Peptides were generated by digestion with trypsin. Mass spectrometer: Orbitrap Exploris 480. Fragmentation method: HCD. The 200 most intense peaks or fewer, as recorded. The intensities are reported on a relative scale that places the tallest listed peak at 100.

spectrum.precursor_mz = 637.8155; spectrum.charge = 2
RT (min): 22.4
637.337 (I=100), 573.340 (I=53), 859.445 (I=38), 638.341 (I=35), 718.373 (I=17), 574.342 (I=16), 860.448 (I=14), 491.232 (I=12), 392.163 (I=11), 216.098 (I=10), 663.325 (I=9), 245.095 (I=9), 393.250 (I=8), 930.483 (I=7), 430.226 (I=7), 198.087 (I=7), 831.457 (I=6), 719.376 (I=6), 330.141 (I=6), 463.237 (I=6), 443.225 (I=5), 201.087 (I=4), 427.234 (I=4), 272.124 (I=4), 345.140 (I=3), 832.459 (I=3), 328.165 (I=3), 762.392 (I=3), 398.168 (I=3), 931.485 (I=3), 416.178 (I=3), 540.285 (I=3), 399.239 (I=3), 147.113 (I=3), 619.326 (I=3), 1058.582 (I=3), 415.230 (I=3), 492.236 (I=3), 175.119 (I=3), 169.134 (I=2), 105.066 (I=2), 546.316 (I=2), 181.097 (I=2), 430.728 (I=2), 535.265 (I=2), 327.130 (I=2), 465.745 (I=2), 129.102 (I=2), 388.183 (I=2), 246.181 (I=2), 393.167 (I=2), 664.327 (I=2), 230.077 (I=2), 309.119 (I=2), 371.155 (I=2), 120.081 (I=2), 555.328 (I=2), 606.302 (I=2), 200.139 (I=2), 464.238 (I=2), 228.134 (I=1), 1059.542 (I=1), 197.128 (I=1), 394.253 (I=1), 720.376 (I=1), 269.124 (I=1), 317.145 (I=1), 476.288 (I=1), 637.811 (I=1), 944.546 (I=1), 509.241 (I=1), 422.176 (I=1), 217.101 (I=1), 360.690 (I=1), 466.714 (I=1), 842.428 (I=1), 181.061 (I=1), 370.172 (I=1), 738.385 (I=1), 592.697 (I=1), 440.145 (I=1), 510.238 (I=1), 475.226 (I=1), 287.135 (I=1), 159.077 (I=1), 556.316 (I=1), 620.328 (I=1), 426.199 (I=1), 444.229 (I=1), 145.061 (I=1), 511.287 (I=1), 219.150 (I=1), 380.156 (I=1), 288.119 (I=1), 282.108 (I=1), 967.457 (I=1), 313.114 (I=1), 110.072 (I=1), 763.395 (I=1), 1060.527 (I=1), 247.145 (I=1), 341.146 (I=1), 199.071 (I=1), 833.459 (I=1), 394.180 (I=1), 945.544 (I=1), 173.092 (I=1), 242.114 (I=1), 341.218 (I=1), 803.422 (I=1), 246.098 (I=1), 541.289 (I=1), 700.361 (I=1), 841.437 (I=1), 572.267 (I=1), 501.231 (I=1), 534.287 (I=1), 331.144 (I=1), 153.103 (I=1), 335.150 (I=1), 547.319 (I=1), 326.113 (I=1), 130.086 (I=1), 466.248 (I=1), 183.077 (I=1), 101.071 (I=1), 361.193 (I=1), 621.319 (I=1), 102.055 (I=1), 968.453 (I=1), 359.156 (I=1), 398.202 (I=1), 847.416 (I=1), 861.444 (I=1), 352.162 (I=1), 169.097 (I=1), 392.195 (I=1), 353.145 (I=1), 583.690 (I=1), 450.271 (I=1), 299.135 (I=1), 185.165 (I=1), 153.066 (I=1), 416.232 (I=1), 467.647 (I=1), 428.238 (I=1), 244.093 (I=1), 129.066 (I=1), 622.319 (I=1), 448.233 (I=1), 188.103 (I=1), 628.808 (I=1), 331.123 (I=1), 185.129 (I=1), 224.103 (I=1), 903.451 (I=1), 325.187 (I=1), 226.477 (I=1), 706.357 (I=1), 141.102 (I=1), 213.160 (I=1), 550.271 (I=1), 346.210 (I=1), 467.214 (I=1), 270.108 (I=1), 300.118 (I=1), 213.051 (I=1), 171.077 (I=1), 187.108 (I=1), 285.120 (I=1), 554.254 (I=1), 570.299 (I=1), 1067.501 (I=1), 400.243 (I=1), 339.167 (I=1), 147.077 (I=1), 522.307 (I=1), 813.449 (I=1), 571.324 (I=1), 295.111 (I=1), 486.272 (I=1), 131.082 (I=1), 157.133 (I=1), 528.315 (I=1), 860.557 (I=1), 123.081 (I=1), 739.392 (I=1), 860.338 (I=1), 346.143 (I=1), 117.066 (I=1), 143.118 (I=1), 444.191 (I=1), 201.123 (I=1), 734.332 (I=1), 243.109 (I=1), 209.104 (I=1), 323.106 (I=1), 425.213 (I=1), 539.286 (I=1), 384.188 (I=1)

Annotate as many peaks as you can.
102.055 [Imm-E] | 117.066 [a(2)] | 145.061 [b(2)] | 175.119 [y(1)] | 188.103 [a(3)] | 198.087 [b(3)-H2O] | 216.098 [b(3)] | 217.101 [b(3) M+1] | 228.134 [internal VGA] | 270.108 [internal SAE-H2O] | 272.124 [internal AEA] | 288.119 [internal SAE] | 317.145 [a(4)] | 325.187 [internal APVG] | 327.130 [b(4)-H2O] | 335.150 [y(2)] | 345.140 [b(4)] | 346.143 [b(4) M+1] | 359.156 [internal SAEA] | 388.183 [a(5)] | 398.168 [b(5)-H2O] | 416.178 [b(5)] | 430.226 [y(8) 2+] | 430.728 [y(8) 2+ M+1] | 448.233 [y(3)] | 465.745 [y(9) 2+] | 466.248 [y(9) 2+ M+1] | 535.265 [y(4)] | 606.302 [y(5)] | 628.808 [prec-H2O 2+] | 637.811 [prec 2+] | 663.325 [y(6)] | 664.327 [y(6) M+1] | 762.392 [y(7)] | 763.395 [y(7) M+1] | 841.437 [y(8)-H2O] | 859.445 [y(8)] | 860.448 [y(8) M+1] | 861.444 [y(8) M+2] | 930.483 [y(9)] | 931.485 [y(9) M+1]

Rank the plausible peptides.
GSAEAPVGASIC[+57.0215]R
Probability correct: 90%
Next best: none

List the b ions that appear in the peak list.
b2, b3, b4 and b5.

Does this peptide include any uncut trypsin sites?
None present.